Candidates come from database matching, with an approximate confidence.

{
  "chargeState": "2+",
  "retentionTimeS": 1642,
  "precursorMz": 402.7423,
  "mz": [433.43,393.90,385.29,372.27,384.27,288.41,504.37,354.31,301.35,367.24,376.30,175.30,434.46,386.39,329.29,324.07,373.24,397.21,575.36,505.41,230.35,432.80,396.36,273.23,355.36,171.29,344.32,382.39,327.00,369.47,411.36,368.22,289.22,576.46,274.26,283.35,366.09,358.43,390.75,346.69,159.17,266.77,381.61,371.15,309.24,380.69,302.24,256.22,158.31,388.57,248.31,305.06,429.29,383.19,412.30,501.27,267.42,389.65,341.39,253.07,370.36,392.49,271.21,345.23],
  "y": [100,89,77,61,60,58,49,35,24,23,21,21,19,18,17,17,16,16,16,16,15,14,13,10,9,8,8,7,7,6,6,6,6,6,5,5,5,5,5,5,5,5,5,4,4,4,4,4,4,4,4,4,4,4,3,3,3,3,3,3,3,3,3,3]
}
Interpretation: TGAAAGK(tmt), probable
Modifications: a TMT 6/10/11-plex tag on K7
Precursor error: -0.4 ppm
Matched intensity: 57%
Bonds covered: 5 of 6
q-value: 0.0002
Protein match: Histone H1.3 (H1-3, P43277)
Location: 27-33
Protein's organism: Mus musculus
Observed mass: 803.470 Da
Residues whose order the peaks leave open: T1-G2
Explained peaks: y2 at 433.43; parent-H2O^2+ at 393.90; b5 at 372.27; y4^2+ at 288.41; y3 at 504.37; b5-H2O at 354.31; b4 at 301.35; y1 at 376.30; y2 13C at 434.46; y5^2+ at 324.07; b5 13C at 373.24; y4 at 575.36; y3 13C at 505.41; b3 at 230.35; b5-H2O 13C at 355.36; b6-H2O at 411.36; y4 13C at 576.46; b2 at 159.17; b6 at 429.29

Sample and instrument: Sample species: Mus musculus. The peptides come from proteins digested with trypsin. Fragment spectra were generated by CID and measured on Orbitrap Fusion. Expect fragment mass errors of up to 0.5 m/z.